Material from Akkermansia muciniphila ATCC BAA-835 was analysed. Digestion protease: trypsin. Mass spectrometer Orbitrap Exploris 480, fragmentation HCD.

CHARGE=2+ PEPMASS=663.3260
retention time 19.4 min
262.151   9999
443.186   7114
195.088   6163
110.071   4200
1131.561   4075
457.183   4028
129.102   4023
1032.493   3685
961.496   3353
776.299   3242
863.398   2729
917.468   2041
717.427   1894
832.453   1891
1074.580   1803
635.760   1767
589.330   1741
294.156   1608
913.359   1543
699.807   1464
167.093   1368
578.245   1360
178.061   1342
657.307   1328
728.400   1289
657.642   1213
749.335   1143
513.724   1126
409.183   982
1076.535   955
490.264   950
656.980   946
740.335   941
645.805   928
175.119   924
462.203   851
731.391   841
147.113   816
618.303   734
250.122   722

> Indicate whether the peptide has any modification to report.
Negative.

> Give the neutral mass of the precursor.
1324.637 Da, which is the difference m/z − 1.00728 multiplied by 2.

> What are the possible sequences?
GHVDWLRPDCK
Reliability: near certain

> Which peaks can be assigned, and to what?
ion	m/z
y1	147.11
y2	250.12
y4	462.20
y5	618.30
y6	731.39
y7	917.47
y8	1032.49
y9	1131.56
b2	195.09
b3	294.16
b4	409.18
b8	961.50
b9	1076.54
y1-H2O	129.10
a2	167.09
immonium H	110.07